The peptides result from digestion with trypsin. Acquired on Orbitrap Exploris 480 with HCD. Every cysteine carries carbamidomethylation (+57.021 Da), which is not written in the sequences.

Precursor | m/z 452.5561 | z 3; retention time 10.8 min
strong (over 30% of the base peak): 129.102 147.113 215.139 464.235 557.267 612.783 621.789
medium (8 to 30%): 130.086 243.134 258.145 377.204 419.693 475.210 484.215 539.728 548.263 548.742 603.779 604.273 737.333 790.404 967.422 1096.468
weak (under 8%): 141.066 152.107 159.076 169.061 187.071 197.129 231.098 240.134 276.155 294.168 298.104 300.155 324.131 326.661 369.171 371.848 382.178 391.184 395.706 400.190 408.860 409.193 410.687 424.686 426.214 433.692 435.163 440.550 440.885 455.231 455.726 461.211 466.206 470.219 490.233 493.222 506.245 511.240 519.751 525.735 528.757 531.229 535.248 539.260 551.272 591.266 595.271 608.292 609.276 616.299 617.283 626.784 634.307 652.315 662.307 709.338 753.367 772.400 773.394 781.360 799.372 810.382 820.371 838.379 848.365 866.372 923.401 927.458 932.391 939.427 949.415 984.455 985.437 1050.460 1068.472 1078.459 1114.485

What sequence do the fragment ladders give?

From precursor m/z 452.5561 and charge 3+, the neutral mass comes to 1354.646 Da.

The y-ion series, read from the C-terminus, with a start of 19.018 (water plus a proton):
y1 147.113: +128.095 = K
y2 276.155: +129.042 = E
y3 377.204: +101.049 = T
y4 506.245: +129.041 = E
y5 634.307: +128.062 = Q
y6 790.404: +156.097 = R
y7 927.458: +137.054 = H
Last y ion to MH+: 428.20 = an unresolved gap

b series, N-terminal residue first, counted from a proton (1.007):
b2 243.134: +242.127 = a gap that fits E + L/I, or K + N (order open)
b3 300.155: +57.021 = G

Across the two ladders, b 300.155 to the complement of y 927.458: 129.05 = E

The steps fix [gap 242.127]GEHRQETEK, where a mass stands for residues that they leave open.

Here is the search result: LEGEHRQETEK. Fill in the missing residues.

242.127: LE, 242.127 by calculation
Peptide mass: 1354.648 Da (calculated).

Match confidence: confident
Interpreted peaks: 129.102 is y1-H2O, 130.086 is y1-NH3, 147.113 is y1, 159.076 is int EG-CO, 169.061 is int EG-H2O, 187.071 is int EG, 215.139 is a2, 231.098 is int ET, 243.134 is b2, 258.145 is y2-H2O, 276.155 is y2, 294.168 is int HR, 300.155 is b3, 324.131 is int GEH, 371.848 is y9+++, 377.204 is y3, 395.706 is y6++, 455.231 is y7-H2O++, 455.726 is y7-NH3++, 464.235 is y7++, 490.233 is b8++, 506.245 is y4, 519.751 is y8-H2O++, 528.757 is y8++, 548.263 is y9-H2O++, 551.272 is int EHRQ, 557.267 is y9++, 612.783 is y10-H2O++, 616.299 is y5-H2O, 617.283 is y5-NH3, 621.789 is y10++, 634.307 is y5, 772.400 is y6-H2O, 790.404 is y6, 927.458 is y7